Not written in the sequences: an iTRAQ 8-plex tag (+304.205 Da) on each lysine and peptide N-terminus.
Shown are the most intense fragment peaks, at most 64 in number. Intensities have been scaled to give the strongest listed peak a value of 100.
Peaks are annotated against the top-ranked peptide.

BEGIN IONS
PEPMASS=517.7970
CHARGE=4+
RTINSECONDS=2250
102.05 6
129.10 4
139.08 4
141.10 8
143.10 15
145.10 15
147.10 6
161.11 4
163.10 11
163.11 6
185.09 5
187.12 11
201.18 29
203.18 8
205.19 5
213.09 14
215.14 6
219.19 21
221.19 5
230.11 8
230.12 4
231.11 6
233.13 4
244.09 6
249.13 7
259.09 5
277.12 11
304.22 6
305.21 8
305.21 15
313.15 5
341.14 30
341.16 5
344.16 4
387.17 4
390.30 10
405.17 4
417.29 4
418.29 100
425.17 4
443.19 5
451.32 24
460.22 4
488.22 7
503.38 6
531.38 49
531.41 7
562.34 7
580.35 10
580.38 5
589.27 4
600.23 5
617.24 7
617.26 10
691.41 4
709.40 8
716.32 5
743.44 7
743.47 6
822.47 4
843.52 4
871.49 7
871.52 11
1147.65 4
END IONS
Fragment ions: 451.32 (y1 +K), 580.35 (y2 +E), 709.40 (y3 +E), 418.29 (b1 +L), 531.38 (b2 +L), 743.47 (b4 +PD), 871.52 (b5 +Q), 1147.65 (b7 +FE), 562.34 (y2-18), 390.30 (a1), 503.38 (a2), 843.52 (a5), 341.14 (internal PDQ), 488.22 (internal PDQF), 716.32 (internal PDQFEV), 102.05 (immonium E)
Suggested sequence: LLPDQFEVLEEK (confident)
PTMs: only the fixed ones; Precursor mass error: -6.0 ppm; Intensity explained: 44%; Cleavages seen: 8 of 11; Taxon: Thermococcus eurythermalis; Neutral mass: 2067.159 Da; Stretches of unproven order: P3-D4, F6-E7, V8-L9

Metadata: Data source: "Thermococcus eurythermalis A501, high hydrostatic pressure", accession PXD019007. Sample: Thermococcus eurythermalis. Quantitative proteomics of the hyperthermophilic, piezophilic archaeon Thermococcus eurythermalis A501 under extreme stresses, here high hydrostatic pressure. Cells grown at 40 MPa (at 85°C and 95°C) were compared with the optimal condition (85°C, pH 7, 2.3% NaCl, 10 MPa), using quadruplicate cultures and 8-plex iTRAQ labelling. Sample conditions: strain: A501; material: cells; medium: Thermococcales rich medium; genome: CP008887-CP008888. Digestion protease: trypsin. Instrument of acquisition: TripleTOF 5600.